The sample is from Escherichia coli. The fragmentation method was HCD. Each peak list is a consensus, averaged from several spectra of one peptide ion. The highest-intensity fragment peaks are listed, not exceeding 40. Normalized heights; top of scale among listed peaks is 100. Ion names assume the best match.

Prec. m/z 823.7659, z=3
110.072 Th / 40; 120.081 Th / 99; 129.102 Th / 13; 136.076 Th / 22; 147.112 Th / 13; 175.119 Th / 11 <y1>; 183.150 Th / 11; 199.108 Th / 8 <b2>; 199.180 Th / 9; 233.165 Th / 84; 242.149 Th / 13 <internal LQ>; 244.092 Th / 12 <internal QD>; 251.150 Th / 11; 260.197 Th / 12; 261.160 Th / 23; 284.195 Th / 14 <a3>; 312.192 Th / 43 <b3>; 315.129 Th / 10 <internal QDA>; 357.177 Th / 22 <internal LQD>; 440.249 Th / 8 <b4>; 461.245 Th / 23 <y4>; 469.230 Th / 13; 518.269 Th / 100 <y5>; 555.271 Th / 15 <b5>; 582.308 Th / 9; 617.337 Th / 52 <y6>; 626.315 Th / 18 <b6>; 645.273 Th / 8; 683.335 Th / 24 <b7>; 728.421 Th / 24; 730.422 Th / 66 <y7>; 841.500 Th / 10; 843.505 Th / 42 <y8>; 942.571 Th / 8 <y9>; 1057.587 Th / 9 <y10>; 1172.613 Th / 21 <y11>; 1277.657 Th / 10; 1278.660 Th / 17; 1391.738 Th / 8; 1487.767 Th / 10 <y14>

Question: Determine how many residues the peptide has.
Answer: Number of residues: 24.

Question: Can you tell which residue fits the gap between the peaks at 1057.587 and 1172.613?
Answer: gap=115.026; residue=aspartate (D); residue mass=115.027

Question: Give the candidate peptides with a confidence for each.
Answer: (+27.99)-VALQDAGLSVSDIDDVILVGGQTR
Match probability: 99%

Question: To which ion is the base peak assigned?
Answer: What appears at m/z 518.269 is y5, namely the last 5 residues (GGQTR), charge 1+.